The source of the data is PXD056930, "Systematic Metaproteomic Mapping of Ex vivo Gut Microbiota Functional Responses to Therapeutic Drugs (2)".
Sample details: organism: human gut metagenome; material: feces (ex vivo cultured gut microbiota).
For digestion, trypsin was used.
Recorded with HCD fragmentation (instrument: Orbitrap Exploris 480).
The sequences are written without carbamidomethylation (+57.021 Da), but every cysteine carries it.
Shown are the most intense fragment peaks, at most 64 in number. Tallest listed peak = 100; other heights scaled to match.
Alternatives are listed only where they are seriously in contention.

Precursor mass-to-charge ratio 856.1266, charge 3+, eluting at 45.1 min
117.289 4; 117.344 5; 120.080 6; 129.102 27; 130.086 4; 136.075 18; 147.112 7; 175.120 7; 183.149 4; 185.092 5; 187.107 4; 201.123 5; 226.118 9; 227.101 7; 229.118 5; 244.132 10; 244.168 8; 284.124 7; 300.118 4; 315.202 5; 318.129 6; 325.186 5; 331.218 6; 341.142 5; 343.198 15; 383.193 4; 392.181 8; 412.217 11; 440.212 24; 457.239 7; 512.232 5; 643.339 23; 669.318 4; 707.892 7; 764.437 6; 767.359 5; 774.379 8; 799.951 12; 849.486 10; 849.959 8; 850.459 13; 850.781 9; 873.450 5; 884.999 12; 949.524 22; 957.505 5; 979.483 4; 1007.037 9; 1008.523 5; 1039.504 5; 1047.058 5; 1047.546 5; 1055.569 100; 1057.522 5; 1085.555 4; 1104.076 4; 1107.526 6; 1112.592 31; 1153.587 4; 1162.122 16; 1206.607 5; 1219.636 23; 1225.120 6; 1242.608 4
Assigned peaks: y1 at 175.120, int. SV at 187.107, b2-H2O at 226.118, b2-NH3 at 227.101, b2 at 244.132, a3 at 315.202, b3-H2O at 325.186, y2 at 331.218, b3 at 343.198, b4-NH3 at 440.212, b4 at 457.239, int. PDEAV at 512.232, b6 at 669.318, y14^2 at 707.892, y15^2 at 764.437, y16^2 at 799.951, y17^2 at 849.486, parent-NH3^3 at 850.459, y18^2 at 884.999, y19^2 at 949.524, y9-NH3 at 957.505, y20^2 at 1007.037, b10 at 1039.504, y21-NH3^2 at 1047.058, y21^2 at 1055.569, y10-NH3 at 1085.555, y22-NH3^2 at 1104.076, y22^2 at 1112.592, y23^2 at 1162.122, y24^2 at 1219.636
Proposed peptides:
1) KDVNPDEAVAIGAAIQGSVLTGERR	99%
Mods: none
Matched intensity: 62%
Bonds covered: 13 of 24
Residues the ladder does not order: G12-E23
Probably co-isolated: TTDVTGTIELPEGVEM(+15.99)VMPGDNIK/3 at m/z 854.75, with y1 at 147.112, b3 at 318.129, y6 at 643.339, y7 at 774.379, y8 at 873.450